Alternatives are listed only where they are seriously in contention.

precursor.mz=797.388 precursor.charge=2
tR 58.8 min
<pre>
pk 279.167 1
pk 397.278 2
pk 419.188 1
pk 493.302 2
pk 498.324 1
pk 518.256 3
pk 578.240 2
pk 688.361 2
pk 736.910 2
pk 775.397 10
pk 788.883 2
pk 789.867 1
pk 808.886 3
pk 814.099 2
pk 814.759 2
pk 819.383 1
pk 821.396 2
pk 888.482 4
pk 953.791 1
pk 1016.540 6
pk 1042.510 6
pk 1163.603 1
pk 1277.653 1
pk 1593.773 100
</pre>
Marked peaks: y3+ 419.19, y4+ 518.26, y6+ 688.36, y7+ 775.40, y8+ 888.48, y9+ 1016.54, y10+ 1163.60, y11+ 1277.65, b5+ 578.24, b7+ 819.38, prec-NH3++ 788.88, prec+ 1593.77
Peptide call: AMNNFQISGIVEDR (very high)
Modifications: none
Monoisotopic mass: 1592.7617 Da
Matched intensity: 84%
Cleavages seen: 8 of 13
Species: Cuniculiplasma divulgatum
Order not fixed by the main ion series: A1-N3, G9-I10, E12-R14

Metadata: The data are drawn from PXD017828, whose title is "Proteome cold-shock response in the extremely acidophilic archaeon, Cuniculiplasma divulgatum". Species: Cuniculiplasma divulgatum. The study asks how the acidophilic archaeon Cuniculiplasma divulgatum responds to a short cold shock. Triplicate exponential cultures grown at 37 °C were split; one half was placed at 0 °C for 3 h while the other half stayed at 37 °C, and intracellular proteomes were compared by label-free quantification. The enzyme used for digestion was trypsin.